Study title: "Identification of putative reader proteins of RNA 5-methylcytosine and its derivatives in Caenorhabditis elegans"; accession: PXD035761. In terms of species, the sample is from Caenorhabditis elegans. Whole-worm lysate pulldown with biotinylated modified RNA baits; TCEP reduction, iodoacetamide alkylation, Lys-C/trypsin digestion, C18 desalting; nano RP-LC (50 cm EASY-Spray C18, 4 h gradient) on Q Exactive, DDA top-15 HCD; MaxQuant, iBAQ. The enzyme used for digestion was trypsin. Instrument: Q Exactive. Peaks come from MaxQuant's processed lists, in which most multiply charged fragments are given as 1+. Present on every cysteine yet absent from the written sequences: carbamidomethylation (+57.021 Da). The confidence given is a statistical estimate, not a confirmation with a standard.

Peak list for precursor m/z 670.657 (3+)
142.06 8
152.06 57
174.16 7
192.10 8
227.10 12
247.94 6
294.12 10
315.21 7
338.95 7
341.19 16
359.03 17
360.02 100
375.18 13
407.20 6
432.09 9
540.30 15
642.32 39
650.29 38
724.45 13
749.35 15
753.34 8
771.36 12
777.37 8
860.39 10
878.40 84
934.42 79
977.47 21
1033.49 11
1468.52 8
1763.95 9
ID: (fo)-HQINEVEVVYESVDGHK - probable, 90%
Molecular formula: C87H132N24O31 | Matched intensity: 55% | Backbone bonds with an ion: 10 of 16 | Neutral mass: 2008.949 Da
Annotated peaks:
294.12	b2
341.19	y3
375.18	b6++
407.20	b3
642.32	y6
650.29	b5
749.35	b6
753.34	y7-H2O
771.36	y7
860.39	b7-H2O
878.40	b7
934.42	y8
977.47	b8
1033.49	y9